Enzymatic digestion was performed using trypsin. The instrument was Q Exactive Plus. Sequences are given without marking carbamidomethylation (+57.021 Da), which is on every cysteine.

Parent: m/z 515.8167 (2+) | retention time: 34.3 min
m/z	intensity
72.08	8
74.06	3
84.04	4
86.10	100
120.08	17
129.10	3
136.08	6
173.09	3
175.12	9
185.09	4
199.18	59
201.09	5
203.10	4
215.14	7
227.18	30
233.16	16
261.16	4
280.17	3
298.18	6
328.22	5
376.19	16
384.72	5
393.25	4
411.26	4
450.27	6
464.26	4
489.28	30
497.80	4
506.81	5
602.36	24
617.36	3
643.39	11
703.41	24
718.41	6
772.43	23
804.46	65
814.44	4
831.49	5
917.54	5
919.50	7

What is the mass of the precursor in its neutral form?
Multiplying (m/z − 1.00728) by 2 gives a neutral mass of 1029.619 Da.

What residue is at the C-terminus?
Arginine, R.

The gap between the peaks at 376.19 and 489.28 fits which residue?
Taking the difference yields 113.09, in agreement with leucine or isoleucine (L/I), residue mass 113.08.

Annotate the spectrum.
y1 +R 175.12; y3 +SN 376.19; y4 +L 489.28; y5 +L 602.36; y6 +T 703.41; y7 +T 804.46; y8 +L 917.54; b2 +LL 227.18; b3 +T 328.22; y8-H2O++ 450.27; b4-H2O 411.26; a2 199.18; precursor-H2O++ 506.81; internal-TT-H2O 185.09; internal-TT 203.10; internal-LT 215.14; imm. T 74.06; imm. L/I 86.10

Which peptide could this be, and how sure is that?
#1 LLTTLLSNR: almost certain, 99%